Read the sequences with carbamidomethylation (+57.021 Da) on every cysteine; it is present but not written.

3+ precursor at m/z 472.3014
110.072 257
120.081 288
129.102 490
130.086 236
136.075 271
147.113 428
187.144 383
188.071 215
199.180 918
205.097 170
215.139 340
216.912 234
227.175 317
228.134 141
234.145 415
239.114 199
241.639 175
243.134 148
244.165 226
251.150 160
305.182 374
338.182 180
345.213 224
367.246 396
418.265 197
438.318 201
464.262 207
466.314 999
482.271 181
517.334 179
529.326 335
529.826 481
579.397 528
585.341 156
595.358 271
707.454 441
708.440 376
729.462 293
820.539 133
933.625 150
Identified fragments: 147.113 [y1], 244.165 [y2], 345.213 [y3], 482.271 [y4], 241.639 [y4^2+], 595.358 [y5], 708.440 [y6], 367.246 [b3], 466.314 [b4], 579.397 [b5], 707.454 [b6], 820.539 [b7], 933.625 [b8], 129.102 [y1-H2O], 130.086 [y1-NH3], 464.262 [y4-H2O], 438.318 [a4], 199.180 [int LI-CO], 227.175 [int LI], 239.114 [int HT], 251.150 [int IH], 110.072 [Imm-H]
Matches:
1) RPLVLQLIHTPK (prob. 0.99)
PTMs: none | Elemental formula: C66H115N19O15 | Mass error: +0.3 ppm | Intensity explained: 61% | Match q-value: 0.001 | From protein: Dynamin protein dnm1 (A0A0F7SL65) | Position in protein: 64-75 | Species: Phaffia rhodozyma

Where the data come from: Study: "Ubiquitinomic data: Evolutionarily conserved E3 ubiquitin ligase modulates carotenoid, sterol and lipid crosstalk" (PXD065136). Taxonomy: Phaffia rhodozyma. Sample conditions: strain: CBS 6938; genotype: wild type; material: cells; time: 12 h culture; extract: K-ε-GG ubiquitin remnant peptide enrichment. Cleaved with trypsin. Instrument: Q Exactive HF-X (fragmentation by HCD).